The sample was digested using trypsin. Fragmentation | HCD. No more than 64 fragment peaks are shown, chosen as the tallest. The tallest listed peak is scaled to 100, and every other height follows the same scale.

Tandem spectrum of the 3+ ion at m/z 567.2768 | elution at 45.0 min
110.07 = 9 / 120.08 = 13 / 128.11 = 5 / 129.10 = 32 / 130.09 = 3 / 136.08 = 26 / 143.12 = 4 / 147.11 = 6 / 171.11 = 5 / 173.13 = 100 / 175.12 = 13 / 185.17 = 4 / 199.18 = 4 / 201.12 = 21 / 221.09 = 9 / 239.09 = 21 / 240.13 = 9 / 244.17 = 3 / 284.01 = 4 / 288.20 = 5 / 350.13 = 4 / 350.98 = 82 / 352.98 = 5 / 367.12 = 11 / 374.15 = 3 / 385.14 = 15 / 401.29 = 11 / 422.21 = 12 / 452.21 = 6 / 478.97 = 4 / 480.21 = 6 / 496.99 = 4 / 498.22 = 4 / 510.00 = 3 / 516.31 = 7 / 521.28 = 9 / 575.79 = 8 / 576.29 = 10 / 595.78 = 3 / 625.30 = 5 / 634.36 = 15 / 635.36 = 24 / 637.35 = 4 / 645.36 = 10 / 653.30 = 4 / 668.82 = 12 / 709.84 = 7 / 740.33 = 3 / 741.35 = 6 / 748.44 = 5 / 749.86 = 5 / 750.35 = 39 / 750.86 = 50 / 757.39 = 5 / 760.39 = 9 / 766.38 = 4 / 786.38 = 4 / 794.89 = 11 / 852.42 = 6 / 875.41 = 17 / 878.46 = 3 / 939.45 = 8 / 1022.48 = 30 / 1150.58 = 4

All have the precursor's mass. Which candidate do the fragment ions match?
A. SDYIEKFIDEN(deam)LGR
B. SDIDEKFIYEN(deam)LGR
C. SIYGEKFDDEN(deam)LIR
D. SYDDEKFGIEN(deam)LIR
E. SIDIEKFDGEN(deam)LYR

Result: C, SIYGEKFDDEN(deam)LIR.

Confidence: very strong
Matched peaks: a2 (173.13), y12(2+) iso1 (750.86), y12(2+) (750.35), y8 (1022.48), Imm-Y (136.08), b2 (201.12), y7 (875.41), y1 (175.12), Imm-F (120.08), y11(2+) (668.82), y3 (401.29), y9(2+) iso1 (576.29), y5 (645.36), internal YG (221.09), y6 (760.39), y9(2+) (575.79), y4 (516.31), y12-18(2+) (741.35), y2 (288.20), y9 (1150.58), internal YGE (350.13)